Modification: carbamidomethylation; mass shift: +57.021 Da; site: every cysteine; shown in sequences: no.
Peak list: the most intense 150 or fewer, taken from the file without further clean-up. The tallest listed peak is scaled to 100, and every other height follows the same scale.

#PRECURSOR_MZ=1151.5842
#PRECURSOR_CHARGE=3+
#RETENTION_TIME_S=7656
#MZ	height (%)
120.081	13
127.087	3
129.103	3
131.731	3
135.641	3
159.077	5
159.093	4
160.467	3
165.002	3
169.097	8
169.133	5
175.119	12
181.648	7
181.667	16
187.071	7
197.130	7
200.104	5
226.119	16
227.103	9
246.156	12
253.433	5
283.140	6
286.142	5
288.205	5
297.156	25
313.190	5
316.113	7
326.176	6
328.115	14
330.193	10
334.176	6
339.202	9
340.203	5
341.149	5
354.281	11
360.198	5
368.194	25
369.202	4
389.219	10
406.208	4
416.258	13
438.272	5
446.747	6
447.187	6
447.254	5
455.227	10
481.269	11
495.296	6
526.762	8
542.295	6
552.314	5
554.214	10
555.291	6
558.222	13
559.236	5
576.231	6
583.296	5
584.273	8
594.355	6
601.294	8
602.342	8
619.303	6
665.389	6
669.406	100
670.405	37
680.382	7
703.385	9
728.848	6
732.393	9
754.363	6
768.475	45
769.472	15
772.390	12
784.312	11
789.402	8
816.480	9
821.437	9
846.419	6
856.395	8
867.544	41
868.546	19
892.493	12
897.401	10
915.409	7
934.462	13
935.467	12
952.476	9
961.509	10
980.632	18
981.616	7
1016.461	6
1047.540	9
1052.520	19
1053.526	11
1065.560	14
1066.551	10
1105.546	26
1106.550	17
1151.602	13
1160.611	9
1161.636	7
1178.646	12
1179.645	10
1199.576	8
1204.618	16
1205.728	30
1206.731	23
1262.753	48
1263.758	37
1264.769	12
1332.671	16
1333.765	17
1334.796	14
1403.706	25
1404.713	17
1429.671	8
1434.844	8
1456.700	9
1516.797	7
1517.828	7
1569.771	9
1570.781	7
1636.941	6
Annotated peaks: 120.081 = imm(F), 159.093 = imm(W), 169.133 = a2, 175.119 = y1, 197.130 = b2, 288.205 = y2, 297.156 = internal-PAQ, 313.190 = internal-QAI, 368.194 = internal-PAQA, 416.258 = y3, 552.314 = internal-PAQAIA, 602.342 = y4, 703.385 = y5, 816.480 = y6, 821.437 = b9, 892.493 = b10, 1052.520 = b11, 1053.526 = b11 13C, 1105.546 = y8, 1106.550 = y8 13C, 1199.576 = b12, 1204.618 = y9, 1332.671 = y10, 1403.706 = y11, 1404.713 = y11 13C, 1456.700 = b15, 1516.797 = y12, 1569.771 = b16, 1570.781 = b16 13C
Assignment: VPVNPSGGLACFGEAIPAQAIAQVCELTWQLR 0.99
Mods: only the fixed ones
Formula: C153H242N42O45S2
Precursor mass error: -2.1 ppm
Intensity explained: 25%
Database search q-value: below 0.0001
From protein: Probable nonspecific lipid-transfer protein (Rv1627c, O06144)
Measured neutral mass: 3451.731 Da
Residues whose order the peaks leave open: V1-P2, V3-L9, G13-A15, P17-A20, C25-E26

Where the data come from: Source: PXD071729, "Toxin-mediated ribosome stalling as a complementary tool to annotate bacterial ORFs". Source species: Mycobacterium tuberculosis H37Rv. Enzymatic digestion was performed using trypsin. Acquisition was done on Orbitrap Eclipse.